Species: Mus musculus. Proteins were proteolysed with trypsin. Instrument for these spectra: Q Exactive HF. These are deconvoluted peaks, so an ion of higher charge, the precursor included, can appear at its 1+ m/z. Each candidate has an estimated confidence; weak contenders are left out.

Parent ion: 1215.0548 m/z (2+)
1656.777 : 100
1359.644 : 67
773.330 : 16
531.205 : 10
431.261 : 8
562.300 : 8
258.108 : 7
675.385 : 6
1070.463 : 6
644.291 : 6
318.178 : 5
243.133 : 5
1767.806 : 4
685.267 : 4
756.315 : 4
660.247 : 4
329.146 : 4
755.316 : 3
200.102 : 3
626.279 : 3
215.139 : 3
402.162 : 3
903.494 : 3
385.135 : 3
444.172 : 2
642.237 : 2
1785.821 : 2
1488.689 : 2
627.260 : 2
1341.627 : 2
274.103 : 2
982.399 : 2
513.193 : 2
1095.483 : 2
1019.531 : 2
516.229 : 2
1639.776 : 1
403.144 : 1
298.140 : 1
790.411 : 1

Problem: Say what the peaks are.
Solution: 318.178 (y3), 431.261 (y4), 562.300 (y5), 675.385 (y6), 790.411 (y7), 903.494 (y8), 1359.644 (y12), 1488.689 (y13), 1656.777 (y15), 1785.821 (y16), 243.133 (b2), 516.229 (b5), 644.291 (b6), 773.330 (b7), 1070.463 (b10), 1341.627 (y12-H2O), 1767.806 (y16-H2O), 626.279 (b6-H2O), 627.260 (b6-NH3), 755.316 (b7-H2O), 215.139 (a2), 200.102 (internal-AQ), 258.108 (internal-QE), 274.103 (internal-SDA), 298.140 (internal-EPA), 329.146 (internal-AQE), 402.162 (internal-SDAQ), 403.144 (internal-ESDA), 444.172 (internal-DAQE), 685.267 (internal-PEDDLD)

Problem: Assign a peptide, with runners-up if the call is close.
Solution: IESDAQEPAEPEDDLDIMLGNK
Match probability: 99%

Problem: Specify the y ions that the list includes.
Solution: y3, y4, y5, y6, y7, y8, y12, y13, y15 and y16.

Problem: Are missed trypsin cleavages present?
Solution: No missed sites.

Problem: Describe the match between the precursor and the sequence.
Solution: Compared with the calculated m/z (1215.0549), the error amounts to 0.0 ppm.